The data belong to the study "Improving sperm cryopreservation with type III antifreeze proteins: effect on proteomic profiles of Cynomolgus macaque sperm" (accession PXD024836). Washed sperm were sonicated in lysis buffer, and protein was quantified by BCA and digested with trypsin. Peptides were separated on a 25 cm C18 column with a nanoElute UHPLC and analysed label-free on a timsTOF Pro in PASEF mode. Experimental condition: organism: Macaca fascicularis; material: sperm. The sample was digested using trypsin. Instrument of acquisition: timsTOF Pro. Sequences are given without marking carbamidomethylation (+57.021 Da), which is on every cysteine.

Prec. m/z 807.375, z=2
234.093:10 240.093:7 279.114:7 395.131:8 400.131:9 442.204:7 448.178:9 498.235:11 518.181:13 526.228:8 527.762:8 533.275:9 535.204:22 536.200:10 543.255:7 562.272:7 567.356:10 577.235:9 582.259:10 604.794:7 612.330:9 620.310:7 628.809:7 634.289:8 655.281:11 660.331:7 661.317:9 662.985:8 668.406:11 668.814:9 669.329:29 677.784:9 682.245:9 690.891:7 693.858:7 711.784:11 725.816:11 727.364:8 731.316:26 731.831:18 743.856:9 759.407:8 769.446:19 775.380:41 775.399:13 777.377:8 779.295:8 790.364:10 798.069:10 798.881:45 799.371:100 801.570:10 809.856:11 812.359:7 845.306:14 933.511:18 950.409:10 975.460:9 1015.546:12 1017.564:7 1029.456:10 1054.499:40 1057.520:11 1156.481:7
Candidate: YNQEM[+15.9949]YTTHGLIK, very high, 99%
Molecular formula: C71H108N18O23S
Bond coverage: 8 of 12
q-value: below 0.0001
Peak assignments:
- y5, 567.356
- y6, 668.406
- y7, 769.446
- y10²⁺, 604.794
- y11²⁺, 668.814
- b4, 535.204
- b5, 682.245
- b6, 845.306
- b11²⁺, 677.784
- y9-CH4SO, 1015.546
- b4-NH3, 518.181
- b12-NH3²⁺, 725.816
- precursor-CH4SO²⁺, 775.380